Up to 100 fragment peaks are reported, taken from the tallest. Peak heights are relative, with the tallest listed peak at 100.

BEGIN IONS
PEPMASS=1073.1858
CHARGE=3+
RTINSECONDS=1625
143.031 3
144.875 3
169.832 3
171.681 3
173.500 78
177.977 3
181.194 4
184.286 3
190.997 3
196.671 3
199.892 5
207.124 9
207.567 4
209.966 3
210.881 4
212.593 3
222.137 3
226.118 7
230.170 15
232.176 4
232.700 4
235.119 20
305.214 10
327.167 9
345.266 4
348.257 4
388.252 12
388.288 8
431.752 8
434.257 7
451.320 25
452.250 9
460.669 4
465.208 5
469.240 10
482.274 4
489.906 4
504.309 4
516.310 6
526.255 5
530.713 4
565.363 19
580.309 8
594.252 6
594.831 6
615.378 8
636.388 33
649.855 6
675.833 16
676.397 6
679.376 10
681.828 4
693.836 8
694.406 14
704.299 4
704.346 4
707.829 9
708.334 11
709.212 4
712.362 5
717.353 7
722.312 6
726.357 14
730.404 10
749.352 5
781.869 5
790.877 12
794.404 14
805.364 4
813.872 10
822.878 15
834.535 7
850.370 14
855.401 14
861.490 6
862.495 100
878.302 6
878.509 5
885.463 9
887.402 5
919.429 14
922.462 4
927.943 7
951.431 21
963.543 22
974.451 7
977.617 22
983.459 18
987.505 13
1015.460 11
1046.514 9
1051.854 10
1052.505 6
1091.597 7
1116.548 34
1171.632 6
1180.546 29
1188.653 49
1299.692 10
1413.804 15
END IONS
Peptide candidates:
1) (+304.21)-M(+15.99)QVDQEEPHTEEQQPQTPAENK(+304.21) | 0.99
PTMs: a TMTpro tag on the N-terminus, oxidation on M1 and a TMTpro tag on K22
Chemical formula: C122[13C]14H215N33[15N]4O50S
Monoisotopic mass: 3216.5490 Da
Precursor mass error: -4.2 ppm
Explained intensity: 51%
Cleavages seen: 17 of 21
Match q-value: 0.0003
Protein: Heat shock 70 kDa protein 4 (Hspa4, O88600)
Organism: Rattus norvegicus
Observed mass: 3216.536 Da
Fragment ions: [(862.495, "y5"), (1188.653, "y8"), (1116.548, "b7-CH4SO"), (1180.546, "b7"), (451.320, "y1"), (963.543, "y6"), (951.431, "b13^2"), (565.363, "y2"), (822.878, "b11^2"), (694.406, "y3"), (794.404, "b4"), (987.505, "b6-CH4SO"), (1015.460, "b14^2"), (708.334, "b9^2 M+1"), (1051.854, "precursor-CH4SO^3"), (305.214, "tag ion"), (730.404, "b4-CH4SO"), (1299.692, "y9-NH3"), (679.376, "b3"), (813.872, "b11-H2O^2"), (452.250, "b1"), (327.167, "int PQT"), (707.829, "b9^2"), (580.309, "b2"), (615.378, "b3-CH4SO"), (431.752, "y5^2"), (1091.597, "y7"), (594.252, "int PHTEE"), (676.397, "y3-H2O"), (1171.632, "y8-NH3"), (649.855, "y9-H2O^2"), (722.312, "int PHTEEQ"), (516.310, "b2-CH4SO"), (594.831, "y8^2"), (749.352, "b10-H2O^2"), (887.402, "b12^2"), (465.208, "int EPHT"), (922.462, "b5"), (482.274, "y6^2")]

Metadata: Material from Rattus norvegicus was analysed. Experimental condition: material: whole brain. Cleavage enzyme: trypsin. MS2 spectra: HCD, acquired on Orbitrap Fusion.